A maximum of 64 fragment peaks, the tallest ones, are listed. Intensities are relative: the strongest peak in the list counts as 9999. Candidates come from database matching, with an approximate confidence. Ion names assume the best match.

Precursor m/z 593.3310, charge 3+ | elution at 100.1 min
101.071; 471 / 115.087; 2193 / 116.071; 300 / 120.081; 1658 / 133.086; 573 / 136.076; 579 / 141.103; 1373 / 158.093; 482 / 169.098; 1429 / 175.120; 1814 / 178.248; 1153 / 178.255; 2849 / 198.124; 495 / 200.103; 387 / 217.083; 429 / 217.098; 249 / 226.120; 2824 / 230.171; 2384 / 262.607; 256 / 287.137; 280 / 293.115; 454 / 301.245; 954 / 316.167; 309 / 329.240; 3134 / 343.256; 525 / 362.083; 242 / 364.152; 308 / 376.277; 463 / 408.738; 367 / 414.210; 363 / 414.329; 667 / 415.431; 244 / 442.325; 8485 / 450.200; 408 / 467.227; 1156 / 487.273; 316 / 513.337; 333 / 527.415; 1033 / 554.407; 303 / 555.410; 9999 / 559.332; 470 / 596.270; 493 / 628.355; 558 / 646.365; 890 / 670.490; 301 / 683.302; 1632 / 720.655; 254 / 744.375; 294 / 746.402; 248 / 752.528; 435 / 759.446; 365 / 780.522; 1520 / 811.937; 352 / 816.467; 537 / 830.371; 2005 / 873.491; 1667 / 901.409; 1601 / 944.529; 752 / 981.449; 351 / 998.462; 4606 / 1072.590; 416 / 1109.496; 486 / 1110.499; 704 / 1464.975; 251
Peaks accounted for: y1 +R (175.120), y3 +YE (467.227), y4 +E (596.270), y5 +S (683.302), y6 +F (830.371), y7 +A (901.409), y8 +P (998.462), b1 +[TMT6plex]-V (329.240), b2 +L (442.325), b3 +I (555.410), b5 +PQ (780.522), y1-NH3 (158.093), y2-NH3 (287.137), y3-NH3 (450.200), y9-NH3 (1109.496), a1 (301.245), a2 (414.329), a3 (527.415), a5 (752.528), internal-PA-CO (141.103), internal-PA (169.098), internal-PQ-CO (198.124), internal-SE (217.083), internal-PQ (226.120), internal-EY (293.115), internal-PAF (316.167), internal-FSE (364.152), Imm-Q (101.071), Imm-F (120.081), Imm-Y (136.076), intact tag (230.171)
Hits:
#1 [TMT6plex]-VLIPQPAFSEYER - confident, 99%
Modified residues: a TMT 6/10/11-plex tag on the N-terminus; Formula: C80[13C]4H129N18[15N]O23; Calculated mass: 1776.9613 Da; Precursor error: +5.5 ppm; Explained intensity: 73%; Cleavages seen: 10 of 12; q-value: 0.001; Protein match: Aminotransferase (Dhaf_1309, B8G247); Residues: 93-105; Measured neutral mass: 1776.971 Da; Residues the ladder does not order: P4-Q5, Y11-E12

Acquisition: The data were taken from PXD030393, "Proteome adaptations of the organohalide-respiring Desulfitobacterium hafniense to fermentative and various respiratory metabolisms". Material from Desulfitobacterium hafniense DCB-2 was analysed. The sample: strain: DCB-2; material: cells; extract: OFF-Gel peptide fraction; fraction: 03. Cleaved with trypsin. Measured on Orbitrap Fusion Lumos (HCD).